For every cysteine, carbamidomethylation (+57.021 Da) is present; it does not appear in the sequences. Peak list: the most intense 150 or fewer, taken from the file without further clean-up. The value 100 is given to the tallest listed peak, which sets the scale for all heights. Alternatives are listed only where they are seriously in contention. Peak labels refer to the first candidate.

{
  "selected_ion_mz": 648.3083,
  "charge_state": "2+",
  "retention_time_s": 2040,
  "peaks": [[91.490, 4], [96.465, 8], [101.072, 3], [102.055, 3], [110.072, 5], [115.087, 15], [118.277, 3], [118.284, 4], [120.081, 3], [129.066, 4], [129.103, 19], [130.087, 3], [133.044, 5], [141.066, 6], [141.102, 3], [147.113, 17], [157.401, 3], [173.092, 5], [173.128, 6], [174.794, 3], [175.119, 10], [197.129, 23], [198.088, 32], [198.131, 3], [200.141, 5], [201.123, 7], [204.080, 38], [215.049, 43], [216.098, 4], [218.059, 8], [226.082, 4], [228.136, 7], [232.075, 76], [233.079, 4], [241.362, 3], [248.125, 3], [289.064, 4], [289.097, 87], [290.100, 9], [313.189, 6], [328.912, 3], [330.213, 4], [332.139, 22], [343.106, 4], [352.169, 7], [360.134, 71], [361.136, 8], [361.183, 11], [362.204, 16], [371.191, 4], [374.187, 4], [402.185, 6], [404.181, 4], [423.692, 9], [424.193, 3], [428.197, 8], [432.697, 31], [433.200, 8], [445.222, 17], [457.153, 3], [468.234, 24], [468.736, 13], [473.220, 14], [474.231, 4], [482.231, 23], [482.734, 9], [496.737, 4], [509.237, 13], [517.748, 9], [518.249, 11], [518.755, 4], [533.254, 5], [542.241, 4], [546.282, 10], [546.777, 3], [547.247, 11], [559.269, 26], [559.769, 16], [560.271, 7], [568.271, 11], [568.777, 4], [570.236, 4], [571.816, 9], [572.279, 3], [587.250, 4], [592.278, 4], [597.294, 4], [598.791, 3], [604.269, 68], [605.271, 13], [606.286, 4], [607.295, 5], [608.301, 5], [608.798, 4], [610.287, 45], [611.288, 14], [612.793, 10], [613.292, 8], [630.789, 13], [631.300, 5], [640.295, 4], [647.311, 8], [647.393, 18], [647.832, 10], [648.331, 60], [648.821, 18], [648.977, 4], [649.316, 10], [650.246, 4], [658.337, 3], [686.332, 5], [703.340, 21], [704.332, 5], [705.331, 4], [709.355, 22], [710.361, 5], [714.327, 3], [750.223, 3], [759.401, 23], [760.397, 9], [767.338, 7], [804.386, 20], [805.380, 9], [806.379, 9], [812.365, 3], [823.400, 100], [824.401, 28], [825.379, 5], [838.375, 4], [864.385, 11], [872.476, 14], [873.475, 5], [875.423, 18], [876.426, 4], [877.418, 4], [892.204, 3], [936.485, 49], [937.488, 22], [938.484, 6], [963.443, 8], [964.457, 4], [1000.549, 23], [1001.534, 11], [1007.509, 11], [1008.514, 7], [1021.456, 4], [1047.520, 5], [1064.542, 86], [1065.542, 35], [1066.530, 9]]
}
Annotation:
147.113,y1 +K
362.204,y3 +SQ
509.237,y4 +M(ox)
610.287,y5 +T
709.355,y6 +V
823.400,y7 +N
936.485,y8 +I
1064.542,y10 +GA
612.793,y11++ +C
232.075,b2 +AC
289.097,b3 +G
360.134,b4 +A
473.220,b5 +I
686.332,b7 +NV
129.103,y1-H2O
130.087,y1-NH3
592.278,y5-H2O
759.401,y7-CH4SO
806.379,y7-NH3
1000.549,y10-CH4SO
1047.520,y10-NH3
570.236,b6-NH3
204.080,a2
332.139,a4
445.222,a5
658.337,a7
129.066,int GA
173.128,int VT-CO
198.088,int SQ-H2O
200.141,int IN-CO
201.123,int VT
216.098,int SQ
218.059,int CG
228.136,int IN
101.072,immonium Q
133.044,immonium C(cam)
233.079,b2 M+1
290.100,b3 M+1
361.136,b4 M+1
611.288,y5 M+1
613.292,y11++ M+1
710.361,y6 M+1
824.401,y7 M+1
937.488,y8 M+1
938.484,y8 M+2
1065.542,y10 M+1
First choice: ACGAINVTM(ox)SQK
Probability: 99%
Elemental formula: C51H90N16O19S2
Precursor mass error: +0.8 ppm
Protein: Acetyl-CoA carboxylase (WBGene00095227, A0A2A6CU41)
Protein positions: 1380-1391
Measured neutral mass: 1294.602 Da
Stretches of unproven order: S10-Q11

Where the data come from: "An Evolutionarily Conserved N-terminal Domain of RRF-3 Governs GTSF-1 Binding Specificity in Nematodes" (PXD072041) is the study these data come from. Organisms in this study: Caenorhabditis briggsae and Pristionchus pacificus. Digestion protease: trypsin. Data were collected with HCD fragmentation on Q Exactive Plus.